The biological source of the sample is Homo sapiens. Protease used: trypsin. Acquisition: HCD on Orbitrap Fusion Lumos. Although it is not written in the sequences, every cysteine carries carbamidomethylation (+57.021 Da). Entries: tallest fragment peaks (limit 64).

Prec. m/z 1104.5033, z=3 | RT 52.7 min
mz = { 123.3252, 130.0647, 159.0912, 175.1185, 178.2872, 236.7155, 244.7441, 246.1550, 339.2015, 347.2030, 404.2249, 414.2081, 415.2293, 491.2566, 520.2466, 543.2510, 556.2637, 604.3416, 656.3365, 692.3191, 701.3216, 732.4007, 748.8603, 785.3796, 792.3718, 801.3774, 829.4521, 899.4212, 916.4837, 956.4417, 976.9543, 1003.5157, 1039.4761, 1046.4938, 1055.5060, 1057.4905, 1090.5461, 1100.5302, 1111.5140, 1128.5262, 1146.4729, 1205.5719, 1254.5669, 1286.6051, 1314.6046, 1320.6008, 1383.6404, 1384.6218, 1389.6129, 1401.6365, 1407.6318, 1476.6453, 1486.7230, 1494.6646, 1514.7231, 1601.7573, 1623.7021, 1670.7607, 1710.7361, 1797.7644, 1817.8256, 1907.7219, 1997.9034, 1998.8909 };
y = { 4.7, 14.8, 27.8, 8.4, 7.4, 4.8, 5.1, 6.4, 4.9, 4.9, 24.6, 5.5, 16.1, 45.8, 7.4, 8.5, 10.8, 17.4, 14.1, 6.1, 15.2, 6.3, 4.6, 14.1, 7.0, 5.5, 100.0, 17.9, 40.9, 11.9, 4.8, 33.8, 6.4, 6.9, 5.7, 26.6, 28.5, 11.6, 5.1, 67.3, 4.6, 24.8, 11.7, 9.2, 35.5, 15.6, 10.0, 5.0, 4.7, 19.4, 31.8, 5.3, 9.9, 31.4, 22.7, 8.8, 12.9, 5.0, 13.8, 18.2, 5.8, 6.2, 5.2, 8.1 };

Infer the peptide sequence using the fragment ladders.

A neutral mass of 3310.488 Da follows from the precursor at m/z 1104.5033 with charge 3+.

y ladder from the C-terminus, baseline water + proton = 19.018:
y1 175.1185: +156.1007 = R
y2 246.1550: +71.0365 = A
y3 347.2030: +101.0480 = T
y4 404.2249: +57.0219 = G
y5 491.2566: +87.0317 = S
y6 604.3416: +113.0850 = L/I
y7 732.4007: +128.0591 = Q
y8 829.4521: +97.0514 = P
y9 916.4837: +87.0316 = S
y10 1003.5157: +87.0320 = S
y11 1090.5461: +87.0304 = S
y12 1205.5719: +115.0258 = D
y13 1320.6008: +115.0289 = D
y14 1407.6318: +87.0310 = S
y15 1494.6646: +87.0328 = S
y16 1623.7021: +129.0375 = E
y17 1710.7361: +87.0340 = S
y18 1797.7644: +87.0283 = S
Whole peptide (MH+) minus the last y ion: 1513.73 = a gap of unknown composition

b ions, from the N-terminus, starting at a proton (1.007):
b ion 414.2081: +413.2008 = a gap of unknown composition
b ion 543.2510: +129.0429 = E
b ion 656.3365: +113.0855 = L/I
b ion 785.3796: +129.0431 = E
b ion 899.4212: +114.0416 = N
b ion 956.4417: +57.0205 = G
b ion 1057.4905: +101.0488 = T
b ion 1128.5262: +71.0357 = A
b ion 1314.6046: +186.0784 = W
b ion 1401.6365: +87.0319 = S
b ion 1514.7231: +113.0866 = L/I
b ion 1601.7573: +87.0342 = S
b ion 1817.8256: +216.0683 = a gap that could be D + T, or E + S

Reading, N- to C-terminus: (413.2008 Da)ELENGTAWSLSSESSDDSSSPQLSGTAR (unresolved stretches are given as masses). I and L are not distinguished.

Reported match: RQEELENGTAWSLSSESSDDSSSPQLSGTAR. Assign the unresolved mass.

413.2008: RQE, 413.202 by calculation
Its calculated mass is 3310.482 Da, and the precursor gives 3310.488.

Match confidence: high, 99%
What each peak is: 829.4521 (y(8)), 1128.5262 (b(10)), 491.2566 (y(5)), 916.4837 (y(9)), 1314.6046 (b(11)), 1003.5157 (y(10)), 1407.6318 (y(14)), 1494.6646 (y(15)), 1090.5461 (y(11)), 159.0912 (imm(W)), 1057.4905 (b(9)), 1205.5719 (y(12)), 404.2249 (y(4)), 1514.7231 (b(13)), 1401.6365 (b(12)), 1797.7644 (y(18)), 899.4212 (b(7)), 604.3416 (y(6)), 415.2293 (y(8)²⁺), 1320.6008 (y(13)), 701.3216 (b(12)²⁺), 785.3796 (b(6)), 656.3365 (b(5)), 1710.7361 (y(17)), 1623.7021 (y(16)), 956.4417 (b(8)), 1100.5302 (a(10)), 1486.7230 (a(13)), 1286.6051 (a(11)), 1601.7573 (b(14)), 543.2510 (b(4)), 175.1185 (y(1)), 1998.8909 (y(20) M+1), 520.2466 (b(9)-H2O²⁺), 792.3718 (b(14)-H2O²⁺), 1039.4761 (b(9)-H2O), 246.1550 (y(2)), 732.4007 (y(7)), 692.3191 (b(12)-H2O²⁺), 1817.8256 (b(16)), 801.3774 (b(14)²⁺), 414.2081 (b(3)), 1476.6453 (y(15)-H2O), 1997.9034 (y(20)), 1670.7607 (b(15)-H2O), 1384.6218 (b(12)-NH3), 339.2015 (internal PQL), 347.2030 (y(3)), 1389.6129 (y(14)-H2O), 748.8603 (b(13)-H2O²⁺), 1146.4729 (b(21)-NH3²⁺)